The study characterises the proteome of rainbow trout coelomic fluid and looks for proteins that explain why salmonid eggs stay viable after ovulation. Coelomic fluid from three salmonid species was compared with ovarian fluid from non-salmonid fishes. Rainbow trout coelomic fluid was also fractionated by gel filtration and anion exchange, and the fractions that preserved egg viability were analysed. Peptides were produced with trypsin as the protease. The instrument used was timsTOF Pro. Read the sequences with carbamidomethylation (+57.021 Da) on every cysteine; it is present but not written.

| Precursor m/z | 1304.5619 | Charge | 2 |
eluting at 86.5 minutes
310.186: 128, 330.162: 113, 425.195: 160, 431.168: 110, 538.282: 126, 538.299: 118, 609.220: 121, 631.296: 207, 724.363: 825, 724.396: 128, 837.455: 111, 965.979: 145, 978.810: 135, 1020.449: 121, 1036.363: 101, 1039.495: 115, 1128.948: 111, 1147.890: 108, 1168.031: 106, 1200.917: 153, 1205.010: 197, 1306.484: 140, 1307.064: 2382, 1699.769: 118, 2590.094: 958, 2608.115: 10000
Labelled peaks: 425.195 is y3; 538.282 is y4; 724.363 is y5; 837.455 is y6; 631.296 is b6; 1020.449 is b9-H2O; 2608.115 is prec
Peptide: VTLDDSFMENCDENTLWLDYK, probable, 90%
Modified residues: only the fixed ones
Chemical formula: C113H166N26O41S2
Monoisotopic mass: 2607.1145 Da
Share of listed intensity explained: 68%
Observed mass: 2607.109 Da